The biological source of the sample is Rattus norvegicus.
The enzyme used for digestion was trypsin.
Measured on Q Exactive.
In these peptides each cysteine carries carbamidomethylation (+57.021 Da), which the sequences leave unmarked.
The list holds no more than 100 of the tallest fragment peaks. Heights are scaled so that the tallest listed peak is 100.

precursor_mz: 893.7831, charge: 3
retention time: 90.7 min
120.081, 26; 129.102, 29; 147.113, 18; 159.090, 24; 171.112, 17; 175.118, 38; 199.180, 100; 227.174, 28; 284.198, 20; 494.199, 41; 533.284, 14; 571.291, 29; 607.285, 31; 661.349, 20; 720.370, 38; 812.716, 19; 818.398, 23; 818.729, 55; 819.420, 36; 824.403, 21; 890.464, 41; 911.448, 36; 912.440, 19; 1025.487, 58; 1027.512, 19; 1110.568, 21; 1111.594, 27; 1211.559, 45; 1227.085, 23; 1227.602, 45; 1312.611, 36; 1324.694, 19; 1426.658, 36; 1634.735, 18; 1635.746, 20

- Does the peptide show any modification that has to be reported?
  None.

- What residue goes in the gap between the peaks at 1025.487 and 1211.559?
  The residue mass of tryptophan (W) is 186.079, which matches the gap of 186.072.

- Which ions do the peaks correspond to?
  y1 +R: 175.118
y4 +NML: 533.284
y5 +Q: 661.349
y6 +Y: 824.403
y7 +S: 911.448
y8 +N: 1025.487
y9 +W: 1211.559
y10 +T: 1312.611
y11 +N: 1426.658
y13 +AH: 1634.735
y21(2+): 1227.085
y21(3+): 818.398
b2 +LL: 227.174
b7: 720.370
b15-NH3(2+): 819.420
a2: 199.180
int. VA: 171.112
int. LVA: 284.198
int. PGSHD: 494.199
int. PGSHDL: 607.285
imm(W): 159.090
y21(3+)+i: 818.729
y13+i: 1635.746

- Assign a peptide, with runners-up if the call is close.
  LLPGSHDLLVAHNTWNSYQNMLR, very high